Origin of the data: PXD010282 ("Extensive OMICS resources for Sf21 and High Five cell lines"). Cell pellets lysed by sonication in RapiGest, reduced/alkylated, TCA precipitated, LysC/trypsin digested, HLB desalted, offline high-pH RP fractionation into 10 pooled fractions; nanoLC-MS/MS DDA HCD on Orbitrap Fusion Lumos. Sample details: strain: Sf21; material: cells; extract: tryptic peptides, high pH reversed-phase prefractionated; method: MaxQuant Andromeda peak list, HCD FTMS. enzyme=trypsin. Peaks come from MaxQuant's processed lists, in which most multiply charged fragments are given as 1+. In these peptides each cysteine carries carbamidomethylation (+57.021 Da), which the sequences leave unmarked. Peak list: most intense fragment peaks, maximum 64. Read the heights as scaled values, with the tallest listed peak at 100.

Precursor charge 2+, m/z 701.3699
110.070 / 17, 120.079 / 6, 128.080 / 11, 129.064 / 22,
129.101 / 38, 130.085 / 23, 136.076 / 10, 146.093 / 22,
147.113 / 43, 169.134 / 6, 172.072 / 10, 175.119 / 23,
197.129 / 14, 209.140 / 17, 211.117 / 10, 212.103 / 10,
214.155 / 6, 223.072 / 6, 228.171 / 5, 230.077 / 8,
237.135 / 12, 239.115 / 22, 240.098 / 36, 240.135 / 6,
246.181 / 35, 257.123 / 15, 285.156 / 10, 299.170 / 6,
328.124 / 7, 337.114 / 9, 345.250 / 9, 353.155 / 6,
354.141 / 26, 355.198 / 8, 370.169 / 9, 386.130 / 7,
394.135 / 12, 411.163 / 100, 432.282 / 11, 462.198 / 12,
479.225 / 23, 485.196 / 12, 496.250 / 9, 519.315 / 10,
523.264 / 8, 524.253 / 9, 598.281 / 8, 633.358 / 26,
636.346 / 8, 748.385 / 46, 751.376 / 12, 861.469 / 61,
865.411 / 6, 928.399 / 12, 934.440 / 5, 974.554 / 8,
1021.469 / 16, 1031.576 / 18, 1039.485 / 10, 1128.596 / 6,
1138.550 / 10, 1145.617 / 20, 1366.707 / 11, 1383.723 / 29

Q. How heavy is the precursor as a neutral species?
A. 1400.725 Da [(m/z − 1.00728) × 2].

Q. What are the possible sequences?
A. QQNGLLDNSSVVK (99%)

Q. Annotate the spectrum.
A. 129.101 is y1-H2O | 130.085 is y1-NH3 | 147.113 is y1 | 172.072 is int NG | 228.171 is y2-H2O | 230.077 is int DN | 239.115 is b2-H2O | 240.098 is b2-NH3 | 246.181 is y2 | 257.123 is b2 | 285.156 is int NGL | 345.250 is y3 | 353.155 is b3-H2O | 354.141 is b3-NH3 | 411.163 is b4-NH3 | 432.282 is y4 | 519.315 is y5 | 523.264 is b5-H2O | 633.358 is y6 | 636.346 is b6-H2O | 748.385 is y7 | 751.376 is b7-H2O | 861.469 is y8 | 865.411 is b8-H2O | 974.554 is y9 | 1031.576 is y10 | 1039.485 is b10-H2O | 1128.596 is y11-NH3 | 1138.550 is b11-H2O | 1145.617 is y11

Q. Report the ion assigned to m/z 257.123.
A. mz=257.123; ion=b2; description=the first 2 residues (QQ), charge 1+

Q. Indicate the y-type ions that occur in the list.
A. y1, y2, y3, y4, y5, y6, y7, y8, y9, y10 and y11.

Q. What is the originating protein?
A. Uncharacterized protein LOC118270414 (LOC118270414, A0A9R0DVP8, Spodoptera frugiperda), residues 211 to 223; it is shared, with other genes numbering 1.